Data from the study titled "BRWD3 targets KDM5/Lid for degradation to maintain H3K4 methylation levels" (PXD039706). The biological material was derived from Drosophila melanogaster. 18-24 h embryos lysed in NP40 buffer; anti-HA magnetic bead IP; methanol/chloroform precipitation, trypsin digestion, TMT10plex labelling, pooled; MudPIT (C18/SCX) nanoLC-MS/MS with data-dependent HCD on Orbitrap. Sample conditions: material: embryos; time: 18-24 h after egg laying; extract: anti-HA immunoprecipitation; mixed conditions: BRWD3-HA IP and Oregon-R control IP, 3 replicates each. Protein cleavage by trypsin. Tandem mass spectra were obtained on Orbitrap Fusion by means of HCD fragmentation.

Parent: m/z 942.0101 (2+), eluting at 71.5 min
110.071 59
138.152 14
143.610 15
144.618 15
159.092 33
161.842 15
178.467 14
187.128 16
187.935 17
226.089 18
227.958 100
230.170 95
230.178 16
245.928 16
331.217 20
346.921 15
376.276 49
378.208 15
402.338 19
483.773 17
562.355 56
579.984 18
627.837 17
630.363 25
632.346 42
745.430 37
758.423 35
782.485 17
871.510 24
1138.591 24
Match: (tmt)-TATELC(cam)GPYVWK(tmt) (90%)
Theoretical neutral mass: 1882.0065 Da
Share of listed intensity explained: 41%
Cleavages seen: 5 of 11
Ion assignments:
* 230.170 = tag ion
* 562.355 = y2+
* 376.276 = y1+
* 632.346 = b4+
* 745.430 = b5+
* 159.092 = immonium W
* 1138.591 = y7+
* 331.217 = b1+